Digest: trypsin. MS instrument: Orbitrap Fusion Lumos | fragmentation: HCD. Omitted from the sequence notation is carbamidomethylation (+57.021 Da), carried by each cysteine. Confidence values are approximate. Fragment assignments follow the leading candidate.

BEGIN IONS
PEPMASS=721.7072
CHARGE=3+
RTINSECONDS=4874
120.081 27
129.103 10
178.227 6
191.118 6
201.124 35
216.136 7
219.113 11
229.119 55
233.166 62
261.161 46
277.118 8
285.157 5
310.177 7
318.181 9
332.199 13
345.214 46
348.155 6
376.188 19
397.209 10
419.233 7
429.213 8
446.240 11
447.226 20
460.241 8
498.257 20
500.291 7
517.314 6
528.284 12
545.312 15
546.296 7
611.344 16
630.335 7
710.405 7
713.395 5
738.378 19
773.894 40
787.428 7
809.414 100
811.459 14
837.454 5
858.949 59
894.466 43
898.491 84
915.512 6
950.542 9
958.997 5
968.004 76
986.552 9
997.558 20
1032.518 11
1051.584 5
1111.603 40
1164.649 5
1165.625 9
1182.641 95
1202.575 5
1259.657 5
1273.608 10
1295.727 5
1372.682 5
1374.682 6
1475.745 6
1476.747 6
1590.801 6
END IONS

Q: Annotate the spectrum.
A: 345.214 is y3 +PTK, 460.241 is y4 +D, 787.428 is y7 +EVV, 915.512 is y8 +K, 986.552 is y9 +A, 1259.657 is y11 +CI, 630.335 is y11(2+), 1475.745 is y13 +TD, 738.378 is y13(2+), 773.894 is y14(2+) +A, 809.414 is y15(2+) +A, 858.949 is y16(2+) +V, 894.466 is y17(2+) +A, 968.004 is y18(2+) +F, 1032.518 is y19(2+) +E, 229.119 is b2 +VE, 376.188 is b3 +F, 447.226 is b4 +A, 546.296 is b5 +V, 129.103 is y1-H2O, 898.491 is y8-NH3, 958.997 is y18-H2O(2+), 429.213 is b4-H2O, 528.284 is b5-H2O, 201.124 is a2, 419.233 is a4, 191.118 is int(FA-CO), 219.113 is int(FA), 277.118 is int(EF), 318.181 is int(FAV), 348.155 is int(EFA), 120.081 is immonium F, 1476.747 is y13 iso1

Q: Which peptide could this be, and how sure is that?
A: VEFAVAATDCIAKEVVDPTK (almost certain, 99%)

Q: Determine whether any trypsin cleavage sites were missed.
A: Total missed: 1 (after K13).

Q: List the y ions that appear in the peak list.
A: y3, y4, y7, y8, y9, y11, y13, y14, y15, y16, y17, y18 and y19.